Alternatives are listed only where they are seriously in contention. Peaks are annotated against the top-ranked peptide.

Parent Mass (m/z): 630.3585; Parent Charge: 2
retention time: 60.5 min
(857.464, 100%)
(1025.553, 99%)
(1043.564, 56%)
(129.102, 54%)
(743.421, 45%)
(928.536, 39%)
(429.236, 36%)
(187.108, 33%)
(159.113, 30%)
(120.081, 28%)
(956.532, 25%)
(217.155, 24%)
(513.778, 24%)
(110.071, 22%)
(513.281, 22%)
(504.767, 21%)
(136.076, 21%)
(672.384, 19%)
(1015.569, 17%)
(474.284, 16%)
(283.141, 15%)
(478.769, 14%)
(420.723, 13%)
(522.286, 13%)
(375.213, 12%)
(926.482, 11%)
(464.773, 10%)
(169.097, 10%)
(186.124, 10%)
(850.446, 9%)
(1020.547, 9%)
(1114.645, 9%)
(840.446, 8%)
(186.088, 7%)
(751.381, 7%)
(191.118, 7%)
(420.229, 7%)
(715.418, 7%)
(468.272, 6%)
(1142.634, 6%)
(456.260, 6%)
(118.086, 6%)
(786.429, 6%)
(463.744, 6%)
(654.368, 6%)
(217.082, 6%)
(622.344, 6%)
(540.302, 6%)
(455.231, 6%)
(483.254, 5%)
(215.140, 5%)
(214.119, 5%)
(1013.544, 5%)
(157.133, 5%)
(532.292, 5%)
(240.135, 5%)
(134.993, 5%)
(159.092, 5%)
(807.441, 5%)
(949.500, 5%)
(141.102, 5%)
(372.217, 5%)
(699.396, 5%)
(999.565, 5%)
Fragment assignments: y1+ = 118.086, immonium F = 120.081, VS-CO internal = 159.113, VS-H2O internal = 169.097, AN internal = 186.088, NV-CO internal = 186.124, VS internal = 187.108, a2+ = 191.118, NV internal = 214.119, y2+ = 217.155, b7++ = 372.217, b3+ = 375.213, b8-H2O++ = 420.229, b8-NH3++ = 420.723, b8++ = 429.236, b4+ = 474.284, b9++ = 478.769, PTANV internal = 483.254, b10-H2O++ = 513.281, b10-NH3++ = 513.778, b10++ = 522.286, b6-H2O+ = 654.368, b6+ = 672.384, b7+ = 743.421, y8+ = 786.429, b8+ = 857.464, a9+ = 928.536, b9+ = 956.532, a10+ = 1015.569, b10-H2O+ = 1025.553, b10+ = 1043.564, a11+ = 1114.645, b11+ = 1142.634
Best match: AFRVPTANVSVV [high]
PTMs: none; Precursor error: -0.7 ppm; Share of listed intensity explained: 72%; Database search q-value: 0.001; Protein match: Glyceraldehyde-3-phosphate dehydrogenase (GAPDH, P04406); Order not shown by the fragments: A1-R3, P5-T6

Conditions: The study covers Escherichia coli and Homo sapiens. The analysis was done without digesting the sample with a protease. Fragmentation was carried out by HCD, with Orbitrap Exploris 480 as the instrument.